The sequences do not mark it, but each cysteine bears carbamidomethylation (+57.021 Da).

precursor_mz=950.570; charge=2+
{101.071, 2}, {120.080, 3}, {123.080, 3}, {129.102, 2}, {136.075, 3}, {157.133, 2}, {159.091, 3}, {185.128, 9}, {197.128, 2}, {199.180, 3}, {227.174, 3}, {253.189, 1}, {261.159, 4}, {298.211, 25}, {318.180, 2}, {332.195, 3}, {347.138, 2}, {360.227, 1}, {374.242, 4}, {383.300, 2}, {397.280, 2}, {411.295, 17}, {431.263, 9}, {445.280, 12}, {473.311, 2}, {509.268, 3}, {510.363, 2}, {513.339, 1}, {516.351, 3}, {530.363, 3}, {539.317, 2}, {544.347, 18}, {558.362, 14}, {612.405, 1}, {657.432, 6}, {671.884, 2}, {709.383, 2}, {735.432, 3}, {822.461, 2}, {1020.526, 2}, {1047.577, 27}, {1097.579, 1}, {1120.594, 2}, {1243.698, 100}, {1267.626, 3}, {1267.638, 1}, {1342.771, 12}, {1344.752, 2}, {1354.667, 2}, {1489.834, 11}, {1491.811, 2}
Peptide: AIIIFVPVPQLK[Lactyl]SFQK [moderate, 75%]; else something unlisted [very weak, 25%]
Marked peaks: 509.268 y4, 709.383 y5 +K[Lactyl], 822.461 y6 +L, 1047.577 y8 +PQ, 1243.698 y10 +PV, 1342.771 y11 +V, 671.884 y11++, 1489.834 y12 +F, 185.128 b2 +AI, 298.211 b3 +I, 411.295 b4 +I, 558.362 b5 +F, 657.432 b6 +V, 129.102 y1-H2O, 157.133 a2, 383.300 a4, 197.128 int. VP, 199.180 int. II-CO, 227.174 int. II, 261.159 int. IF, 360.227 int. IFV, 374.242 int. IIF, 473.311 int. IIFV, 539.317 int. PQLK[Lactyl], 735.432 int. PVPQLK[Lactyl], 101.071 immonium Q, 120.080 immonium F

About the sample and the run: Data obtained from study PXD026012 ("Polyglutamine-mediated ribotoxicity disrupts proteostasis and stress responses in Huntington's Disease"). The study's record names Homo sapiens and Mus musculus. Recorded for this sample: method: HCD, Orbitrap MS/MS peak list (MaxQuant). Protease for the digest: trypsin. Note that fragments of known charge are reported as if singly charged.